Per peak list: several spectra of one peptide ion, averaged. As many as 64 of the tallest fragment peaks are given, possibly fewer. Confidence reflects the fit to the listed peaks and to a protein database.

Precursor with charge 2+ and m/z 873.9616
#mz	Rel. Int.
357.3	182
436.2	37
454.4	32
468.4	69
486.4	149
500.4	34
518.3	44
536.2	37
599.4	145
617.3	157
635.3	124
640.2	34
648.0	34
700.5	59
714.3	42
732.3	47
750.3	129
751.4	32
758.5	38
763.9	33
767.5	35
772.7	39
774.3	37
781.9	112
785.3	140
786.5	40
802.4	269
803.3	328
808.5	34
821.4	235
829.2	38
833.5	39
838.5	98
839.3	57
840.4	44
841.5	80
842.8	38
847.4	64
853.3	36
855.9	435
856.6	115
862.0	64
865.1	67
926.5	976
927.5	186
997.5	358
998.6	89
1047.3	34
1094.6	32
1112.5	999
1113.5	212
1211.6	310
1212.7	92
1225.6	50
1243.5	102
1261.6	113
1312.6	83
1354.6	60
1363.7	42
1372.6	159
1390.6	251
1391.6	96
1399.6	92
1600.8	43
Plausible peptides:
1) ALYSTVDAPETLEPLK, probability 99%
PTMs: none
Monoisotopic mass: 1745.9087 Da
Matched intensity: 73%
Cleavages seen: 12 of 15
From protein: Endocytosis protein end4 (end4, Q9P6L5)
Species: Schizosaccharomyces pombe
Marked peaks: 357.3 y(3), 486.4 y(4), 518.3 b(5)-H2O, 536.2 b(5), 599.4 y(5), 617.3 b(6)-H2O, 635.3 b(6), 732.3 b(7)-H2O, 750.3 b(7), 751.4 b(7) isotope, 781.9 y(14)++, 803.3 b(8)-H2O, 821.4 b(8), 838.5 y(15)++, 865.1 prec-H2O++, 926.5 y(8), 927.5 y(8) isotope, 997.5 y(9), 998.6 y(9) isotope, 1094.6 y(10)-H2O, 1112.5 y(10), 1113.5 y(10) isotope, 1211.6 y(11), 1212.7 y(11) isotope, 1243.5 b(12)-H2O, 1261.6 b(12), 1312.6 y(12), 1372.6 b(13)-H2O, 1390.6 b(13), 1391.6 b(13) isotope, 1399.6 y(13), 1600.8 b(15)

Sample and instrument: Material from Schizosaccharomyces pombe was analysed. Which fragmentation method? CID. Expect fragment mass errors of up to 0.5 m/z.